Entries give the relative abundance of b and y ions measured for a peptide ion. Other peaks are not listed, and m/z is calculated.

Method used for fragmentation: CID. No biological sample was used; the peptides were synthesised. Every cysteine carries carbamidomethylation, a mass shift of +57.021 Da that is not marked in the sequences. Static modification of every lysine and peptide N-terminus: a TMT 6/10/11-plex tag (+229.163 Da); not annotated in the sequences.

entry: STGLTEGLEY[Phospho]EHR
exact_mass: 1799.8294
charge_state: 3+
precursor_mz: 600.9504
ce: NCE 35
Mz: [175.119, 221.114, 312.178, 317.202, 342.629, 407.150, 418.250, 441.220, 463.692, 475.271, 492.203, 556.724, 588.355, 663.790, 684.250, 689.403, 813.293, 813.866, 818.446, 875.467, 926.377, 983.398, 988.551, 1112.441, 1117.594]
int: [9, 16, 17, 1, 3, 37, 1, 21, 56, 15, 81, 37, 56, 3, 72, 36, 74, 75, 46, 100, 9, 37, 16, 2, 3]
assignment: ["y1", "y3^2", "y2", "b1", "y4^2", "y5^2", "b2", "y3", "y6^2", "b3", "y7^2", "y8^2", "b4", "y10^2", "y4", "b5", "y5", "b12^2", "b6", "b7", "y6", "y7", "b8", "y8", "b9"]

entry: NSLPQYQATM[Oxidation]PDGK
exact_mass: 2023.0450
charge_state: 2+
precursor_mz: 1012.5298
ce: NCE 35
Mz: [344.213, 376.276, 431.245, 433.297, 544.329, 548.324, 641.382, 645.377, 740.869, 769.441, 792.412, 797.411, 893.460, 932.504, 964.497, 1060.562, 1092.556, 1131.600, 1232.647, 1255.619, 1379.683, 1383.678, 1480.730, 1591.762, 1593.814, 1648.784, 1680.846]
int: [11, 3, 34, 100, 77, 2, 2, 63, 8, 16, 8, 1, 10, 20, 16, 27, 6, 20, 22, 8, 24, 1, 60, 36, 5, 1, 3]
assignment: ["b1", "y1", "b2", "y2", "b3", "y3", "b4", "y4", "y11^2", "b5", "y5", "y12^2", "y6", "b6", "y7", "b7", "y8", "b8", "b9", "y9", "b10", "y10", "y11", "b12", "y12", "b13", "y13"]

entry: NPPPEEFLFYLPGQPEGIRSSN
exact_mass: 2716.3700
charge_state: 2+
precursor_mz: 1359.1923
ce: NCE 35
Mz: [441.266, 633.331, 764.414, 782.891, 859.427, 893.457, 1040.525, 1042.010, 1044.507, 1090.537, 1139.063, 1141.560, 1153.609, 1187.589, 1206.134, 1249.650, 1254.644, 1293.166, 1300.677, 1417.707, 1463.741, 1564.775, 1576.825, 1677.859, 1824.928, 1858.958, 1953.970]
int: [2, 5, 3, 3, 12, 4, 4, 1, 4, 2, 14, 58, 6, 100, 5, 2, 15, 4, 7, 13, 14, 11, 26, 5, 6, 5, 3]
assignment: ["b2", "y6", "b5", "y14^2", "y8", "b6", "b7", "y18^2", "y10", "y19^2", "y20^2", "y11", "b8", "y21^2", "b19^2", "b20^2", "y12", "b21^2", "b9", "y13", "b10", "y14", "b11", "y15", "y16", "b14", "y17"]

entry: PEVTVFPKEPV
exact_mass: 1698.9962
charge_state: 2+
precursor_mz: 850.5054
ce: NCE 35
Mz: [456.266, 473.284, 555.334, 573.342, 656.382, 678.918, 687.398, 701.440, 743.440, 755.450, 791.966, 798.492, 902.518, 945.561, 1044.629, 1145.677, 1244.745, 1356.829, 1373.788]
int: [21, 2, 11, 7, 15, 22, 13, 3, 100, 17, 41, 33, 26, 20, 8, 12, 8, 2, 3]
assignment: ["b2", "y6^2", "b3", "y8^2", "b4", "b8^2", "y10^2", "y4", "b9^2", "b5", "b10^2", "y5", "b6", "y6", "y7", "y8", "y9", "b8", "y10"]

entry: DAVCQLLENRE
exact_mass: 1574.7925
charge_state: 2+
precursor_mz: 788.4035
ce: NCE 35
Mz: [304.162, 345.197, 387.211, 416.234, 418.204, 515.303, 531.256, 547.247, 660.331, 675.333, 714.877, 773.415, 803.392, 901.474, 916.476, 1029.560, 1061.504, 1158.603, 1160.573, 1231.610, 1272.646]
int: [3, 72, 2, 48, 78, 59, 2, 20, 35, 30, 100, 19, 65, 16, 91, 73, 65, 98, 39, 81, 11]
assignment: ["y2", "b1", "y6^2", "b2", "y3", "b3", "y8^2", "y4", "y5", "b4", "b10^2", "y6", "b5", "y7", "b6", "b7", "y8", "b8", "y9", "y10", "b9"]

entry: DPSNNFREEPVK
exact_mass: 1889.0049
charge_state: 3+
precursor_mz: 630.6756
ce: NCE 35
Mz: [286.702, 345.197, 376.276, 415.745, 475.344, 493.795, 529.282, 530.772, 567.329, 572.397, 595.294, 624.351, 643.325, 659.815, 681.372, 701.440, 708.341, 757.368, 773.415, 830.482, 904.436]
int: [4, 45, 12, 1, 2, 2, 2, 13, 5, 56, 10, 8, 3, 28, 2, 6, 2, 8, 100, 11, 4]
assignment: ["y3^2", "b1", "y1", "y5^2", "y2", "y6^2", "b3", "b7^2", "y7^2", "y3", "b8^2", "y8^2", "b4", "b9^2", "y9^2", "y4", "b10^2", "b5", "y11^2", "y5", "b6"]

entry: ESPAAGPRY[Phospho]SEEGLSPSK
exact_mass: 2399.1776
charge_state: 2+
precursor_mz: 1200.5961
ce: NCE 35
Mz: [359.213, 376.276, 446.245, 463.308, 543.298, 560.361, 614.335, 619.792, 647.393, 663.308, 685.372, 703.326, 727.829, 742.393, 760.477, 781.377, 792.351, 817.498, 820.861, 829.903, 839.446, 858.414, 877.403, 893.932, 920.919, 929.451, 946.541, 969.446, 977.977, 995.547, 1012.962, 1021.493, 1075.583, 1162.615, 1238.577, 1325.609, 1405.645, 1454.651, 1561.746, 1583.694, 1640.715, 1658.799, 1715.820, 1753.800, 1786.857, 1840.832, 1857.895, 1937.884, 1954.947]
int: [9, 18, 18, 9, 4, 100, 20, 1, 51, 1, 24, 2, 2, 12, 10, 7, 3, 76, 3, 4, 7, 6, 11, 18, 13, 48, 38, 13, 40, 11, 22, 60, 14, 23, 5, 5, 4, 30, 6, 52, 6, 11, 17, 39, 10, 14, 11, 5, 13]
assignment: ["b1", "y1", "b2", "y2", "b3", "y3", "b4", "b9^2", "y4", "b10^2", "b5", "y10^2", "b11^2", "b6", "y5", "y11^2", "b12^2", "y6", "b13^2", "y12^2", "b7", "y13^2", "b14^2", "y14^2", "b15^2", "y15^2", "y7", "b16^2", "y16^2", "b8", "b17^2", "y17^2", "y8", "y9", "b9", "b10", "y10", "b11", "y11", "b12", "b13", "y12", "y13", "b14", "y14", "b15", "y15", "b16", "y16"]

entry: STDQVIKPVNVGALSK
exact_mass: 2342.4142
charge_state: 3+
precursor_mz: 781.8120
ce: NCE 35
Mz: [317.202, 376.276, 418.250, 463.308, 533.277, 576.392, 615.877, 647.429, 661.335, 664.403, 704.450, 713.937, 735.974, 760.404, 770.959, 792.516, 803.519, 820.493, 842.050, 849.004, 873.488, 884.522, 906.080, 917.562, 941.064, 963.593, 984.580, 1014.117, 1016.630, 1113.683, 1230.746, 1426.867, 1470.941, 1639.978]
int: [5, 11, 4, 22, 82, 19, 100, 10, 16, 9, 62, 37, 30, 26, 27, 13, 18, 41, 9, 23, 25, 18, 98, 29, 22, 9, 10, 11, 6, 75, 10, 2, 2, 1]
assignment: ["b1", "y1", "b2", "y2", "b3", "y3", "b7^2", "y4", "b4", "b8^2", "y5", "b9^2", "y10^2", "b5", "b10^2", "y11^2", "y6", "b11^2", "y12^2", "b12^2", "b6", "b13^2", "y13^2", "y7", "b14^2", "y14^2", "b15^2", "y15^2", "y8", "y9", "b7", "b9", "y10", "b11"]

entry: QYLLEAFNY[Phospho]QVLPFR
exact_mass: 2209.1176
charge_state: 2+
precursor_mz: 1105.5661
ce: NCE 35
Mz: [358.229, 419.240, 521.292, 532.324, 631.393, 632.300, 634.376, 667.818, 732.340, 747.460, 759.451, 788.882, 845.424, 876.503, 926.955, 947.540, 1002.481, 1094.608, 1116.524, 1208.651, 1263.592, 1334.629, 1451.681, 1463.672, 1576.756, 1579.740, 1678.808, 1689.840, 1791.892, 1852.903]
int: [25, 54, 42, 30, 8, 5, 61, 1, 3, 61, 12, 3, 5, 100, 4, 58, 22, 10, 21, 23, 49, 90, 12, 21, 44, 13, 29, 23, 63, 29]
assignment: ["b1", "y3", "b2", "y4", "y5", "y9^2", "b3", "y10^2", "y11^2", "b4", "y6", "y12^2", "y13^2", "b5", "y14^2", "b6", "y7", "b7", "y8", "b8", "y9", "y10", "b9", "y11", "y12", "b10", "b11", "y13", "b12", "y14"]

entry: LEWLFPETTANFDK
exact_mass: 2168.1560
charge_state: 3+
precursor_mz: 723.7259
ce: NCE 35
Mz: [376.276, 412.229, 462.753, 472.297, 491.303, 513.277, 626.325, 638.371, 658.376, 699.859, 752.414, 771.460, 823.451, 918.529, 924.499, 1025.547, 1144.624, 1245.672, 1251.642, 1346.719, 1417.756]
int: [23, 3, 3, 1, 67, 7, 60, 34, 3, 7, 62, 22, 19, 100, 5, 3, 5, 3, 3, 3, 1]
assignment: ["y1", "y5^2", "y6^2", "b2", "y2", "y7^2", "y9^2", "y3", "b3", "y10^2", "y4", "b4", "y5", "b5", "y6", "y7", "b7", "b8", "y9", "b9", "b10"]